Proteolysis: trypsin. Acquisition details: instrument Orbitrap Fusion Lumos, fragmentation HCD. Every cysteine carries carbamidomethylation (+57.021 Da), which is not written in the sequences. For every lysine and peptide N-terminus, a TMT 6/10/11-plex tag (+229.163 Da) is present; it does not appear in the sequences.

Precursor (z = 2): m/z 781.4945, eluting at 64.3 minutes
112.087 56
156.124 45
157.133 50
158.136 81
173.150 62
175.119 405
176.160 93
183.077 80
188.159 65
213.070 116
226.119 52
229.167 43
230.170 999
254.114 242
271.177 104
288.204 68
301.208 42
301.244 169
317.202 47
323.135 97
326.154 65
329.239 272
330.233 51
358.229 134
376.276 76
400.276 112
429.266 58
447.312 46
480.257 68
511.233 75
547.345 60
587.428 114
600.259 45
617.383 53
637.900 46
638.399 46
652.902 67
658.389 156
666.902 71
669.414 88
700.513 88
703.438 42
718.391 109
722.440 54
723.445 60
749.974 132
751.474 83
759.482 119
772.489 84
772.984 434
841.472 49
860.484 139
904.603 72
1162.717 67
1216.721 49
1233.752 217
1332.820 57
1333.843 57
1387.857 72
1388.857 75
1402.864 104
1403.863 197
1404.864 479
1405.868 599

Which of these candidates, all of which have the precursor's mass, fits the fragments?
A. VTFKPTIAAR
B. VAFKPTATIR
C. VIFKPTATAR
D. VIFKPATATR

B

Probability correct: 99%
Peak annotations:
imm. R-NH3 112.087
y1 175.119
whole tag 230.170
y2-NH3 271.177
y2 288.204
a1 301.244
b1 329.239
b2 400.276
b3 547.345
y9++ 617.383
b8++ 637.900
b8++ 13C 638.399
y6 658.389
internal-FKPT 703.438
parent-H2O++ 772.489
parent-NH3++ 772.984
b4 904.603
y8 1162.717
y9-NH3 1216.721
y9 1233.752